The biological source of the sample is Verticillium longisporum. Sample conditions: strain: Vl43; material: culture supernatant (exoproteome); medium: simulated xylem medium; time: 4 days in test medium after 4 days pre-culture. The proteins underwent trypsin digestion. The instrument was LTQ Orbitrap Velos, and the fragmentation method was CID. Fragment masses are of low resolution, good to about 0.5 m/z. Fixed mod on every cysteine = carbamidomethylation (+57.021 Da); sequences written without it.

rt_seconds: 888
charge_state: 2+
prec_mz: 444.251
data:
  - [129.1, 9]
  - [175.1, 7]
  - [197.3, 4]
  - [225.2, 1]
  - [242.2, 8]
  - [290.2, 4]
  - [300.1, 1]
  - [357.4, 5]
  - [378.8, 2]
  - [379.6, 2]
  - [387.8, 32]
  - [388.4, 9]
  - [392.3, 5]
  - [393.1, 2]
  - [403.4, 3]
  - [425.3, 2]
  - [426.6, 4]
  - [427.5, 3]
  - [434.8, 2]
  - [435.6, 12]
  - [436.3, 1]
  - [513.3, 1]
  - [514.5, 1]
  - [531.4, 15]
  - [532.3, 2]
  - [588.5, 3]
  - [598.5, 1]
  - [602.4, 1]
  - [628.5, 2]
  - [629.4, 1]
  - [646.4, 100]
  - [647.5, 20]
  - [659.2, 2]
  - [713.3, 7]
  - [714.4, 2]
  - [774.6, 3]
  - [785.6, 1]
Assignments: 175.1: y1 | 242.2: b2 | 290.2: y2 | 357.4: b3 | 387.8: y6(2+) | 403.4: y3 | 435.6: parent-H2O(2+) | 531.4: y4 | 532.3: y4 M+1 | 598.5: b5 | 646.4: y5 | 647.5: y5 M+1 | 713.3: b6 | 714.4: b6 M+1 | 774.6: y6
Call: IKDQLDR - confident
Modifications: none
Monoisotopic mass: 886.4872 Da
Explained intensity: 79%
Cleavages seen: 6 of 6
Precursor neutral mass: 886.487 Da